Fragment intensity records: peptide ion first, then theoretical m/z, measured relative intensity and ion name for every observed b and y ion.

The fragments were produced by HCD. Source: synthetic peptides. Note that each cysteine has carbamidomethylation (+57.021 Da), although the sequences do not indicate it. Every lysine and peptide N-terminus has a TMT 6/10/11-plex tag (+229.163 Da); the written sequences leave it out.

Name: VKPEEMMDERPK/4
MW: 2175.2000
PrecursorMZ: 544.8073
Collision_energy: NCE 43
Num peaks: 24
237.168 13 y2 2+
315.218 20 y3 2+
329.239 17 b1
343.752 15 b2 2+
376.276 32 y1
379.740 100 y4 2+
437.253 10 y5 2+
456.800 14 b4 2+
473.328 78 y2
521.321 43 b5 2+
568.294 7 y7 2+
568.634 4 b10 3+
586.841 22 b6 2+
616.664 3 y11 3+
629.430 3 y3
632.815 5 y8 2+
652.361 5 b7 2+
709.875 31 b8 2+
745.863 17 y10 2+
758.472 8 y4
774.396 4 b9 2+
1172.675 3 b6
1264.623 4 y8
1490.718 3 y10

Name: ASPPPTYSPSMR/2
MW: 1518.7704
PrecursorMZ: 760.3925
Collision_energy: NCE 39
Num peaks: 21
175.119 27 y1
301.207 80 b1
306.159 4 y2
388.239 100 b2
469.724 8 y8 2+
485.292 7 b3
490.244 18 y4
518.250 34 y9 2+
566.776 10 y10 2+
577.276 10 y5
582.345 2 b4
740.340 9 y6
780.445 8 b6
841.387 6 y7
938.440 24 y8
943.509 6 b7
1030.541 8 b8
1035.493 34 y9
1132.546 54 y10
1219.578 24 y11
1345.666 5 b11

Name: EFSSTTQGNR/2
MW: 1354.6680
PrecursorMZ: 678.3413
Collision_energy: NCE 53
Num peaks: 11
175.119 74 y1
289.162 4 y2
346.183 15 y3
359.213 100 b1
474.242 8 y4
506.281 48 b2
575.290 21 y5
593.313 37 b3
676.337 4 y6
680.345 26 b4
781.393 9 b5

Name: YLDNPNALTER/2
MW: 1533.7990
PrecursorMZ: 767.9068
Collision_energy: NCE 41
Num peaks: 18
175.119 89 y1
304.162 12 y2
393.234 63 b1
405.209 11 y3
506.318 24 b2
518.293 9 y4
589.330 12 y5
621.345 100 b3
703.373 7 y6
735.387 98 b4
800.426 36 y7
832.440 6 b5
914.469 83 y8
946.483 20 b6
1017.520 14 b7
1029.496 12 y9
1142.580 12 y10
1360.695 6 b10

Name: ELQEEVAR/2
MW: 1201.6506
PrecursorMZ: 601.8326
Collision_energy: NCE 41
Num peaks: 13
175.119 100 y1
246.156 13 y2
345.224 36 y3
359.213 58 b1
472.297 44 b2
474.267 27 y4
600.355 51 b3
603.310 10 y5
729.398 67 b4
731.368 14 y6
844.452 36 y7
858.441 85 b5
957.509 16 b6

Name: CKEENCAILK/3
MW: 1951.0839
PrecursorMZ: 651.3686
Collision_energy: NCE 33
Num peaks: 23
374.233 8 b2 2+
376.276 55 y1
390.201 8 b1
417.259 1 y5 2+
438.754 28 b3 2+
489.360 74 y2
503.276 45 b4 2+
560.297 28 b5 2+
602.444 43 y3
640.312 65 b6 2+
673.481 27 y4
675.831 100 b7 2+
732.373 56 b8 2+
781.952 6 y9 2+
788.915 18 b9 2+
833.512 8 y5
876.501 2 b3
947.555 8 y6
1005.544 1 b4
1076.597 3 y7
1119.587 2 b5
1205.640 2 y8
1350.655 2 b7

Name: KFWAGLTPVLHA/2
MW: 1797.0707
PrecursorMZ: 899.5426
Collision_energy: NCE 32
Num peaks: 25
227.114 99 y2
340.198 27 y3
439.266 2 y4
536.319 32 y5
581.363 24 b6 2+
587.428 16 b1
631.887 100 b7 2+
637.367 4 y6
680.413 4 b8 2+
729.947 88 b9 2+
734.497 9 b2
786.489 41 b10 2+
807.472 3 y8
855.019 15 b11 2+
878.509 1 y9
920.576 10 b3
991.613 13 b4
1048.634 10 b5
1064.589 1 y10
1161.719 22 b6
1211.657 3 y11
1262.766 41 b7
1359.819 1 b8
1458.887 16 b9
1571.971 14 b10